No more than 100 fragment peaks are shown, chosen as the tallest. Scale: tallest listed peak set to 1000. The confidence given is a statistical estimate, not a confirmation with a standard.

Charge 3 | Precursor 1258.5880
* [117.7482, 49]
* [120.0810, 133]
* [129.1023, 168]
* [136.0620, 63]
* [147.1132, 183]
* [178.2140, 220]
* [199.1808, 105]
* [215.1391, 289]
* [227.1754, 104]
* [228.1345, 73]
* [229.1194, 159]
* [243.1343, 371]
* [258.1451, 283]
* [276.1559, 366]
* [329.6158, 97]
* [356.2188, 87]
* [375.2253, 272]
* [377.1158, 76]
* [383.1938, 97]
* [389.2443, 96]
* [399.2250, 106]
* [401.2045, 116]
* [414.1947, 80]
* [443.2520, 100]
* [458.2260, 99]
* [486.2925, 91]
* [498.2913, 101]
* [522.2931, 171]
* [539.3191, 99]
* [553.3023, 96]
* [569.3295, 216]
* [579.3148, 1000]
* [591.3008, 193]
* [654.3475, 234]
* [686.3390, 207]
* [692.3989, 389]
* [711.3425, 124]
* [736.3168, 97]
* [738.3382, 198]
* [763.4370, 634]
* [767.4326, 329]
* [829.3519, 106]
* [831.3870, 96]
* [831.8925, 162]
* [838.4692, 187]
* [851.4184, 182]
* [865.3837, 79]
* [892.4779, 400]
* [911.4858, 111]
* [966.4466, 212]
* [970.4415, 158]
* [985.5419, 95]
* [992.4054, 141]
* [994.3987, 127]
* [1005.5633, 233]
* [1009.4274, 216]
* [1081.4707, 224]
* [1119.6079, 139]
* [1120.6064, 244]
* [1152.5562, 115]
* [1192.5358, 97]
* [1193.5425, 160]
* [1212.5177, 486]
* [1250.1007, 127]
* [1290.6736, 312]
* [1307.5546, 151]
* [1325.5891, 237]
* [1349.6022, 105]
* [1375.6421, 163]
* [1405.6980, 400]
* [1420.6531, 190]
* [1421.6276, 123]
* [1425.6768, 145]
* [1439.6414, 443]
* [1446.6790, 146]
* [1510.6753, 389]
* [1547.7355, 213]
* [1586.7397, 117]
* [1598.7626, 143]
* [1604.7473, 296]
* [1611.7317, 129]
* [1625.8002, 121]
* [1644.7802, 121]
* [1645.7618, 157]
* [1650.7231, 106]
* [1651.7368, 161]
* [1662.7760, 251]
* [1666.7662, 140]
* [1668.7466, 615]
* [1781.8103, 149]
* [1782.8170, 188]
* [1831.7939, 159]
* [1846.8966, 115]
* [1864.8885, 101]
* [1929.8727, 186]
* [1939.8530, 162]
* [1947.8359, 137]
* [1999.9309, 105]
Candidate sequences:
1. [Acetyl]-EIINNDMYPKDVADIAFDNM[Oxidation]DGNNLEALGFVEK isolated at M+1 (70%)
2. [Acetyl]-EIINN[Deamidated]DMYPKDVADIAFDNM[Oxidation]DGNNLEALGFVEK (5%)
3. [Acetyl]-EIIN[Deamidated]NDMYPKDVADIAFDNM[Oxidation]DGNNLEALGFVEK (5%)
Observed mass: 3772.742 Da (M+1 peak)
Peak labels for the leading candidate:
120.0810  imm F
129.1023  y1-H2O
147.1132  y1
258.1451  y2-H2O
276.1559  y2
375.2253  y3
377.1158  internal DNM[Oxidation]
399.2250  internal VADI
522.2931  y4
579.3148  y5
692.3989  y6
763.4370  y7
892.4779  y8
1005.5633  y9
1119.6079  y10
1120.6064  y10 iso1
1290.6736  y12
1405.6980  y13
1666.7662  y15
1781.8103  y16
1782.8170  y16 iso1
1864.8885  y17-CH4SO

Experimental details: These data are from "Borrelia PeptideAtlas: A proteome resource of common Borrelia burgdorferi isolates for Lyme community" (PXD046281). Sample from Borreliella burgdorferi. Experimental condition: run type: fraction series; strain: B31-5A4; extract: total proteome, high pH reversed-phase fractionation; fraction: fraction 1.